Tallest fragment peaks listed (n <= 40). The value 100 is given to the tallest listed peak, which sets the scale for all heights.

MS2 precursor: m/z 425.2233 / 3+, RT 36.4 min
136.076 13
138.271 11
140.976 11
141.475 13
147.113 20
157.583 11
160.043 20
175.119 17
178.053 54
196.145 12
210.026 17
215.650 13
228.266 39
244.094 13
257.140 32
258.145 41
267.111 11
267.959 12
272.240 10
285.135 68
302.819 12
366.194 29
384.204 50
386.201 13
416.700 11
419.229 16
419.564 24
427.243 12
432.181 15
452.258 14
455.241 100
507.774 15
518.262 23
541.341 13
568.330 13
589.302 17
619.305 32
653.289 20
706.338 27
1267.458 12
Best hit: HFVALSTNEQK
Probability correct: 99%
PTMs: none | Chemical formula: C56H88N16O18 | Calculated monoisotopic mass: 1272.6463 Da | Mass error: +1.4 ppm | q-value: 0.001 | Observed mass: 1272.648 Da | Residues the ladder does not order: H1-F2, N8-Q10
Peaks accounted for:
147.113: y1
518.262: y4
619.305: y5
706.338: y6
285.135: b2
384.204: b3
455.241: b4
568.330: b5
258.145: y2-NH3
386.201: y3-H2O
366.194: b3-H2O
257.140: a2
427.243: a4
244.094: int(NE)

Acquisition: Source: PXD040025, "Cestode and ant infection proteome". This sample is of Temnothorax nylanderi origin. The digesting enzyme was trypsin. The mass spectrometer used was Q Exactive HF, with HCD as the fragmentation method.